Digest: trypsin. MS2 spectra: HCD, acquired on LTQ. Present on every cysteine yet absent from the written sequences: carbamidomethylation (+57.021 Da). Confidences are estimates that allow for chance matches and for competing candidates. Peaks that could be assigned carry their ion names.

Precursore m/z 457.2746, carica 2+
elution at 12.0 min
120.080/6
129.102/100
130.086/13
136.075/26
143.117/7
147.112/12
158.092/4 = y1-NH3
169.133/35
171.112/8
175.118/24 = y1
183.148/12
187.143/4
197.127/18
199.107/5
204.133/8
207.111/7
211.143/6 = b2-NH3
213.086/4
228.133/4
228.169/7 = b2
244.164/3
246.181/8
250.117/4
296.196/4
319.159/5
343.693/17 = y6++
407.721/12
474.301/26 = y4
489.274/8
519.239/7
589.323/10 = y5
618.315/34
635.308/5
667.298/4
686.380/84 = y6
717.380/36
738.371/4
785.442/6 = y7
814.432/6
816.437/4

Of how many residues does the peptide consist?
Peptide length = 8 residues.

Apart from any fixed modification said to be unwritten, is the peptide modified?
Modifications to report: none.

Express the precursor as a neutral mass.
(m/z − 1.00728) × 2 = 912.535 Da.

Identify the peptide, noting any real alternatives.
#1 KVPDSVIR 0.99
Likely co-fragmented peptide: TPVENSLR, charge 2, m/z 458.25; its peaks: b2 at 199.107, y4 at 489.274, y5 at 618.315, y6 at 717.380, y7 at 814.432